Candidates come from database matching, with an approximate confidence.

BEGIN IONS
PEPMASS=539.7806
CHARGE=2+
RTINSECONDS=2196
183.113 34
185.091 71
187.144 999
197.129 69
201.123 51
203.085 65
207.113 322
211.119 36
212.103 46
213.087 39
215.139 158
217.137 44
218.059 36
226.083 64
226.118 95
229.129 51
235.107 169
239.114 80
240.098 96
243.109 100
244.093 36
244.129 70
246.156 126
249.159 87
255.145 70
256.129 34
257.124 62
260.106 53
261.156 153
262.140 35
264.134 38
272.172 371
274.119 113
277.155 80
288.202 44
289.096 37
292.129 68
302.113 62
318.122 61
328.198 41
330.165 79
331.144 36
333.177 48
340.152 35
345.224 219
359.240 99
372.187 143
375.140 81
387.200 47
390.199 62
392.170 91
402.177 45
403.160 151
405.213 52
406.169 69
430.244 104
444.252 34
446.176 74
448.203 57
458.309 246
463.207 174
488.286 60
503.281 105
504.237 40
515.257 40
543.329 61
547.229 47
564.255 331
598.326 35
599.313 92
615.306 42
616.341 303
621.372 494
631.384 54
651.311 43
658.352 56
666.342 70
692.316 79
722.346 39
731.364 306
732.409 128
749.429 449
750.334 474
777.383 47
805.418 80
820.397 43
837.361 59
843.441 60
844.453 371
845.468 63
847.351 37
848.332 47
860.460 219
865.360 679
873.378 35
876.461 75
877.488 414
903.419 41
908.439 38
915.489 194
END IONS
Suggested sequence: YALDQEALR
Match confidence: 0.99
Modified residues: none | Error: +1.1 ppm | Matched intensity: 17% | Bond coverage: 7 of 8 | Species: Leishmania mexicana
Fragment matches: 207.11 -> a2 | 235.11 -> b2 | 288.20 -> y2 | 359.24 -> y3 | 488.29 -> y4 | 598.33 -> y5-H2O | 599.31 -> y5-NH3 | 616.34 -> y5 | 731.36 -> y6 | 844.45 -> y7 | 915.49 -> y8
Looks chimeric with: TIDWTAGC(+57.02)R [z=2] - 215.14 -> b2 | 330.17 -> b3 | 392.17 -> y3 | 463.21 -> y4 | 564.26 -> y5 | 750.33 -> y6 | 865.36 -> y7

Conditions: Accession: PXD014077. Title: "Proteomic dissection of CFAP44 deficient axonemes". Material from Leishmania mexicana MHOM/GT/2001/U1103 was analysed. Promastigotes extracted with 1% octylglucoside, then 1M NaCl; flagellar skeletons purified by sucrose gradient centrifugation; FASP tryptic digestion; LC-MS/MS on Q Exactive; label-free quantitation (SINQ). Conditions of this sample: strain: MHOM/GT/2001/U1103 Cas9 T7; material: flagellar skeletons (axonemes) of promastigotes; genotype: parental (Cas9 T7); extract: detergent- and salt-insoluble flagellar skeleton fraction. Proteolysis: trypsin. Tandem mass spectra were obtained on Q Exactive by means of HCD fragmentation.